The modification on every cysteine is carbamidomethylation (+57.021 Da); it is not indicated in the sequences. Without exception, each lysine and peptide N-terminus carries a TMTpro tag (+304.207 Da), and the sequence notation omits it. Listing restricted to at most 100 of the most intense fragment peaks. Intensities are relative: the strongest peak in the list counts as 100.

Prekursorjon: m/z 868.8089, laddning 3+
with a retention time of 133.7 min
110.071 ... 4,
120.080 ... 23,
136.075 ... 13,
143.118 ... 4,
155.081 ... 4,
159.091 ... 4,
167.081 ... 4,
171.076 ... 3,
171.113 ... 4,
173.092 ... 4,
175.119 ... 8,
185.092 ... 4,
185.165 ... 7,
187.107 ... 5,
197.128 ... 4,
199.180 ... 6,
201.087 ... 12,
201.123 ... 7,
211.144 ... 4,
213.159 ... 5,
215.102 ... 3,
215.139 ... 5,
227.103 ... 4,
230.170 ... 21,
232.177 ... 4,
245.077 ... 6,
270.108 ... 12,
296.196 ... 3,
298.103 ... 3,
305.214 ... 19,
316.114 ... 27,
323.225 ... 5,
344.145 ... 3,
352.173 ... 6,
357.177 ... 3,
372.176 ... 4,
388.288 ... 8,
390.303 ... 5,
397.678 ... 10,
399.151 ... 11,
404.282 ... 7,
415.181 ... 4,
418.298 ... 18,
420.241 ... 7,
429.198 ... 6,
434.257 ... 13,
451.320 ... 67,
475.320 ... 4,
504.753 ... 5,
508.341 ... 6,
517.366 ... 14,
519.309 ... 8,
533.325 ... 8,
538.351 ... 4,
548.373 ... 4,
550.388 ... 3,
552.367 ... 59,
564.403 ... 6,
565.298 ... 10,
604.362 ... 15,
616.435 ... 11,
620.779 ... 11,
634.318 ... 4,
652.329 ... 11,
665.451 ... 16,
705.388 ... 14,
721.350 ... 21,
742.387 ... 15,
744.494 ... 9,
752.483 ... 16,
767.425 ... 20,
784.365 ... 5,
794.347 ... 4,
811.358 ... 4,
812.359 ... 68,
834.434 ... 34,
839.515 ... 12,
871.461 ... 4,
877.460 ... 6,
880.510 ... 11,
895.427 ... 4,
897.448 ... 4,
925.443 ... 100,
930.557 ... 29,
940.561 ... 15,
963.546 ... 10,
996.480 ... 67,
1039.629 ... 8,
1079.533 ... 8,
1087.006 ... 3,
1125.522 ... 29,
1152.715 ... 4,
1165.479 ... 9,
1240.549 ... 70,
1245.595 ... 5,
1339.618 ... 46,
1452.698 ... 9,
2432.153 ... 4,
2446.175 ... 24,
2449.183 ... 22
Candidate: EMSCIAEDVIIVTSSLTK (prob. 0.99)
Modified residues: only the fixed ones; Theoretical neutral mass: 2603.4047 Da; Matched intensity: 57%; Backbone bonds with an ion: 17 of 17; Protein: Coatomer subunit gamma-1 (Copg1, Q9QZE5); Location: 94-111; Species: Mus musculus; Precursor neutral mass: 2603.405 Da; Residues whose order the peaks leave open: none
Fragment assignments:
| m/z | ion |
|---|---|
| 925.443 | b5 |
| 1240.549 | b8 |
| 812.359 | b4 |
| 996.480 | b6 |
| 451.320 | y1 |
| 552.367 | y2 |
| 1339.618 | b9 |
| 1125.522 | b7 |
| 316.114 | int(AED) |
| 305.214 | intact tag |
| 752.483 | y4 |
| 665.451 | y3 |
| 940.561 | y6 |
| 434.257 | b1 |
| 839.515 | y5 |
| 201.087 | int(AE) |
| 652.329 | b3 |
| 565.298 | b2 |
| 1452.698 | b10 |
| 1039.629 | y7 |
| 201.123 | int(VT) |
| 185.165 | int(VI-CO) |
| 245.077 | int(ED) |
| 429.198 | int(IAED) |
| 187.107 | int(DV-CO) |
| 215.139 | int(LT) |
| 213.159 | int(VI) |
| 784.365 | a4 |
| 173.092 | int(AE-CO) |
| 634.318 | b3-H2O |
| 415.181 | int(AEDV) |
| 897.448 | a5 |
| 1152.715 | y8 |
| 794.347 | b4-H2O |
| 197.128 | int(LT-H2O) |
| 298.103 | int(AED-H2O) |
| 344.145 | int(EDV) |
| 215.102 | int(DV) |
Likely co-fragmented peptide: AVEYLTLSSVASTDVLATVLEEMPPFPER/4 at m/z 867.96, with y1 175.119, b2 475.320, b3 604.362, y6 742.387, b4 767.425, b5 880.510

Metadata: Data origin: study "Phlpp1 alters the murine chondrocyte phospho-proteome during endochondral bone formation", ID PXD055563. In terms of species, the sample is from Mus musculus. Conditions of this sample: material: chondrocytes; extract: total protein (unenriched); fraction: 08. The proteins were cleaved with trypsin. Instrument = Orbitrap Fusion Lumos.